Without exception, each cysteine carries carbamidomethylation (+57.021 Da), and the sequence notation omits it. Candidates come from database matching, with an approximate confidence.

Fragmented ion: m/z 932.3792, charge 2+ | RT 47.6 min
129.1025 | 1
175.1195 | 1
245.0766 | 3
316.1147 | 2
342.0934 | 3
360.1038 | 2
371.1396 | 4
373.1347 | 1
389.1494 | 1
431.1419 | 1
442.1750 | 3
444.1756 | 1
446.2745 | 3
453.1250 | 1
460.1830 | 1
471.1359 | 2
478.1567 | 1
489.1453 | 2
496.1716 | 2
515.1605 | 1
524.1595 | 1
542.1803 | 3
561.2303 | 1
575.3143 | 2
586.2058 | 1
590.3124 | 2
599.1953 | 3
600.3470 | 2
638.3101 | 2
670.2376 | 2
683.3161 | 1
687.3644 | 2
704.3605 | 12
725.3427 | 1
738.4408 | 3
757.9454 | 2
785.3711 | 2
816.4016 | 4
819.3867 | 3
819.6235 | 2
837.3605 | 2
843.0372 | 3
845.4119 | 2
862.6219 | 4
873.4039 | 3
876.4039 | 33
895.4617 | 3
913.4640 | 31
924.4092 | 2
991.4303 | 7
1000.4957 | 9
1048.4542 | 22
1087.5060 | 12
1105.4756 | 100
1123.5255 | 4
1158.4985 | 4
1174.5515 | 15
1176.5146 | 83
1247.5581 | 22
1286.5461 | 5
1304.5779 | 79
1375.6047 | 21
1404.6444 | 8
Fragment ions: 175.1195 = y1, 245.0766 = b2, 316.1147 = internal DEA, 342.0934 = b3-H2O, 360.1038 = b3, 373.1347 = internal DEAG, 431.1419 = internal DDEA, 446.2745 = y4, 471.1359 = b4-H2O, 489.1453 = b4, 542.1803 = b5-H2O, 575.3143 = y5, 599.1953 = b6-H2O, 670.2376 = b7-H2O, 704.3605 = y6, 819.3867 = y7, 876.4039 = y8, 991.4303 = y9, 1048.4542 = y10, 1105.4756 = y11, 1158.4985 = y12-H2O, 1176.5146 = y12, 1247.5581 = y13, 1286.5461 = y14-H2O, 1304.5779 = y14, 1375.6047 = y15
Possible sequences:
#1 EDDEAGAAGGDGDEETGLR	99%
Chemical formula: C71H110N22O37; Theoretical neutral mass: 1862.7402 Da; Cleavages seen: 15 of 18; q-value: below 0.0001

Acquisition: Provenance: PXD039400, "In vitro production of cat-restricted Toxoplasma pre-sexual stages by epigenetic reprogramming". Species in the dataset: Homo sapiens and Toxoplasma gondii RH. Conditions of this sample: strain: RH AP2XII-1 mAID / AP2XI-2 mAID; material: infected human foreskin fibroblast cells; genotype: AP2XII-1 and AP2XI-2 conditional double knockdown (auxin-inducible degron); treatment: indole-3-acetic acid (AP2 depletion); time: 48 h; medium: DMEM with 10% fetal bovine serum. Proteins were cut into peptides with trypsin. Measurements were performed with Q Exactive HF as the instrument.